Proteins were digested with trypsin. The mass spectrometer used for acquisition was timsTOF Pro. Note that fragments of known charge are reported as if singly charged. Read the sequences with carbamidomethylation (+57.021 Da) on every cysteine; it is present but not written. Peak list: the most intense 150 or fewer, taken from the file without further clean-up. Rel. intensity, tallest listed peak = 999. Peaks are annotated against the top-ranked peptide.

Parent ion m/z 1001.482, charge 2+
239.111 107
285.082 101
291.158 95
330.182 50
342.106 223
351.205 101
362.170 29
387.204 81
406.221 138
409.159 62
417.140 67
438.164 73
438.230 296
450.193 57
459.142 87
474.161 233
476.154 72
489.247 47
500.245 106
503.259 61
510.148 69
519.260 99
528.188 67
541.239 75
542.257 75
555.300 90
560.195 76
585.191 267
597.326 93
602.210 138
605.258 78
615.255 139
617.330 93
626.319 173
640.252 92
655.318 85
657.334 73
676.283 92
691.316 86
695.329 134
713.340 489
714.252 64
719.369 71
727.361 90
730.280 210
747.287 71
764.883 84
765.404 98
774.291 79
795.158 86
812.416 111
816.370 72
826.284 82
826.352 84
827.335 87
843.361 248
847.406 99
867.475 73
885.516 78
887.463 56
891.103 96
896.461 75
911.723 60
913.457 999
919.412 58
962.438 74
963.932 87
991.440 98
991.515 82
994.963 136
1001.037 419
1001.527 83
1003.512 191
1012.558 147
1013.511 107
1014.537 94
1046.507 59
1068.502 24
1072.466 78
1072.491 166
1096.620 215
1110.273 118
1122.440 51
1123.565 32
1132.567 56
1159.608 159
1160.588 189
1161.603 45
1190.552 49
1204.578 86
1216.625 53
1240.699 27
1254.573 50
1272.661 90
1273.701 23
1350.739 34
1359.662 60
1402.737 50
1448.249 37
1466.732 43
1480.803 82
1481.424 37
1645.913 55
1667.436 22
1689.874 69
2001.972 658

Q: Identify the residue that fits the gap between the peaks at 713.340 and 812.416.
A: Observed 99.076, residue mass 99.068, matched to valine (V).

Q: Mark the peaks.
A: 438.230 y4, 626.319 y6, 713.340 y7, 812.416 y8, 913.457 y9, 1159.608 y11, 1272.661 y12, 474.161 b4, 602.210 b5, 730.280 b6, 843.361 b7, 1190.552 b10, 695.329 y7-H2O, 585.191 b5-NH3, 826.352 b7-NH3, 1072.466 b9-NH3

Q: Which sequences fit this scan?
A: WDGDQQLFVTVSSTFSGK - 0.99

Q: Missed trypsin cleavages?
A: No missed sites.